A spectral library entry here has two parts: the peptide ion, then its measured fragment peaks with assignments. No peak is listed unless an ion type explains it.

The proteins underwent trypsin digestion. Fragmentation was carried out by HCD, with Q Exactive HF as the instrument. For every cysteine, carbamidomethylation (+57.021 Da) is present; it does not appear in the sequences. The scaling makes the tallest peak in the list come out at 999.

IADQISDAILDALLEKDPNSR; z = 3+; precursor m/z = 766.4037
101.071	85	immonium Q
157.133	456	a2
185.129	501	b2
244.093	437	int. DQ
274.104	96	int. SDA
300.155	292	b3
315.129	229	int. ADQ
357.177	176	int. DQI
387.187	65	int. ISDA
400.217	62	a4
411.187	53	b4-NH3
428.214	527	b4
473.247	999	y4
513.307	57	a5
523.283	54	b5-H2O
541.297	211	b5
588.274	246	y5
685.873	94	y12^2
716.366	78	y6
777.940	72	y14^2
835.453	98	y15^2
845.417	108	y7
878.958	980	y16^2
935.500	435	y17^2
958.496	112	y8
991.007	63	y18-NH3^2
1057.037	299	y19^2
1092.549	67	y20^2
1093.058	109	y20^2 M+1
1142.612	93	y10
1257.636	103	y11
1370.726	64	y12
1371.727	65	y12 M+1
How sure: 99%

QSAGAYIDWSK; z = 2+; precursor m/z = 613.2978
136.076	832	immonium Y
198.087	310	b2-H2O
199.072	133	b2-NH3
216.098	276	b2
234.145	501	y2
270.108	366	b3-NH3
274.121	328	int. WS
287.135	283	b3
327.129	996	b4-NH3
398.167	574	b5-NH3
415.194	111	b5
420.222	608	y3
535.253	776	y4
604.290	999	precursor-H2O^2
648.332	703	y5
788.355	388	b8-H2O
811.400	920	y6
882.437	167	y7
939.465	569	y8
1010.492	444	y9
How sure: 99%